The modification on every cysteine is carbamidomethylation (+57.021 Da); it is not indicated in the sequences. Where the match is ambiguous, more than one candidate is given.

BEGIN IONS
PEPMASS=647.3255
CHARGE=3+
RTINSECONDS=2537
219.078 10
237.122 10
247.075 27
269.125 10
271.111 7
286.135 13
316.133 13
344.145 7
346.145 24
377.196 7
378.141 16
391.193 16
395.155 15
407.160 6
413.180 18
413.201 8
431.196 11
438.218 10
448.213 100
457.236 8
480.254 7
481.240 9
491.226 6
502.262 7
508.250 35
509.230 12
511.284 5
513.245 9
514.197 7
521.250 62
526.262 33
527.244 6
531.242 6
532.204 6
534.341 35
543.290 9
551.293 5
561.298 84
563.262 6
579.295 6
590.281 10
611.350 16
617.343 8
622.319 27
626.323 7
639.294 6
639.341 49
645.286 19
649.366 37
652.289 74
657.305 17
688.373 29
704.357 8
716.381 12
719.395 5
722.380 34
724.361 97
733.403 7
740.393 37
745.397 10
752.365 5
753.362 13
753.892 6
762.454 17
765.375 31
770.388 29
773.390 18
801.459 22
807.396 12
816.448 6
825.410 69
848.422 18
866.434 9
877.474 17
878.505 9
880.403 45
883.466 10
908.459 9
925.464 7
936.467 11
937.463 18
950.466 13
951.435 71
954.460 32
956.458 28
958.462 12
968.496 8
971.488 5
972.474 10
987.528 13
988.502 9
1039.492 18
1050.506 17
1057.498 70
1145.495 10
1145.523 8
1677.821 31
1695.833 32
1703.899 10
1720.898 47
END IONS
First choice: LMPNGGSLITMTYLGSER
Estimated probability: 50%
Runners-up: IMPNGGSLITMTYLGSER 50%
Leucine and isoleucine cannot be told apart here.
Precursor neutral mass: 1938.955 Da
Fragment ions (top candidate): 269.125 [internal PNG]; 391.193 [y3]; 413.180 [internal PNGGS]; 438.218 [b4-18]; 448.213 [y4]; 513.245 [b5]; 526.262 [internal PNGGSL]; 543.290 [y5-18]; 561.298 [y5]; 639.294 [b7-18]; 657.305 [b7]; 724.361 [y6]; 752.365 [b8-18]; 753.362 [b8-17]; 770.388 [b8]; 807.396 [y7-18]; 825.410 [y7]; 848.422 [y16(2+)]; 866.434 [b9-17]; 883.466 [b9]; 956.458 [y8]; 1039.492 [y9-18]; 1057.498 [y9]; 1677.821 [y16-18]; 1695.833 [y16]
Looks chimeric with: GYGERPIYQDLDFLVR/3 at m/z 647.66, with 534.341 [y4]; 649.366 [y5]; 762.454 [y6]; 773.390 [b7]; 877.474 [y7]; 1720.898 [y14]

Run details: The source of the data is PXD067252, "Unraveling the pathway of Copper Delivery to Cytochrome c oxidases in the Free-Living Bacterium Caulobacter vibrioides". Sample from Caulobacter vibrioides NA1000. Sample conditions: strain: NA1000; material: whole cells. Digestion was done with trypsin. These spectra were measured on timsTOF Pro.